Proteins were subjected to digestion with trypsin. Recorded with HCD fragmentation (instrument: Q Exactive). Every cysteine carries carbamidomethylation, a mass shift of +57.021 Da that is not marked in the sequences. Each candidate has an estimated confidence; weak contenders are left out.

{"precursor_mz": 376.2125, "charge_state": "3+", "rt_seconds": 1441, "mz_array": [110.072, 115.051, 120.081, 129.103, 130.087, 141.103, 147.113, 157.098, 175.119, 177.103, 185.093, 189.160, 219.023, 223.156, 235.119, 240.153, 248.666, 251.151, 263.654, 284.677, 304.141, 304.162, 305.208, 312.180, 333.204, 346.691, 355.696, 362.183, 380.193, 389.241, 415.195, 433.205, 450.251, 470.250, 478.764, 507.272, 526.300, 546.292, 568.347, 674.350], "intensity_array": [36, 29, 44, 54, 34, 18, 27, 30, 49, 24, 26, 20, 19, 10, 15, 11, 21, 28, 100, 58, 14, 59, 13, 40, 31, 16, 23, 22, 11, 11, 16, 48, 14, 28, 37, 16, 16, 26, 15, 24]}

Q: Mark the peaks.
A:
175.119: y1
304.162: y2
433.205: y3
546.292: y4
674.350: y5
507.272: y7++
415.195: y3-H2O

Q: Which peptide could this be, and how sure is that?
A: LPK[+114.0429]QIEER
Certainty: 0.99

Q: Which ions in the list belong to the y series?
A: y1, y2, y3, y4, y5 and y7.

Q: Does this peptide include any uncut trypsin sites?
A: The peptide contains none.

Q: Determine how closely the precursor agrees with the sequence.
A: m/z (calc) = 376.2120; error = +1.3 ppm.